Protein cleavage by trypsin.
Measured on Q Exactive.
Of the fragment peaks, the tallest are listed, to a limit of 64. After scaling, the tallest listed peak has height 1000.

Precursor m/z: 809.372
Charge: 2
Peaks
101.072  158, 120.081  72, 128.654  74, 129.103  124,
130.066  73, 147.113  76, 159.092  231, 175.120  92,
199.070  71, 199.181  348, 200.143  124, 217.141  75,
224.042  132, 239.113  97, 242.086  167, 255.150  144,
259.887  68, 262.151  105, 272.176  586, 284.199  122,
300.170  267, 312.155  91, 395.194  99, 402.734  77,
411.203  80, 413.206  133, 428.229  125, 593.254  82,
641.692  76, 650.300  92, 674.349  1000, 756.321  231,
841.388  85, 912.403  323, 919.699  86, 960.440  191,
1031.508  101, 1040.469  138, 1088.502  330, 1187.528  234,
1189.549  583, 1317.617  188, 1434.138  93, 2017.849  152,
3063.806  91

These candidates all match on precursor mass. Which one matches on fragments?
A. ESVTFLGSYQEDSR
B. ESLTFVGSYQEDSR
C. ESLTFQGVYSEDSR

C
Count of matched b and y ions: 2 for A, 4 for B and 7 for C.

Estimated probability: 99%
Peak labels:
ion	m/z
imm Q	101.072
imm F	120.081
y1	175.120
b2-H2O	199.070
y2	262.151
b3-H2O	312.155
b4-H2O	413.206
y5	593.254
y6	756.321
y8	912.403
y9	1040.469
y10	1187.528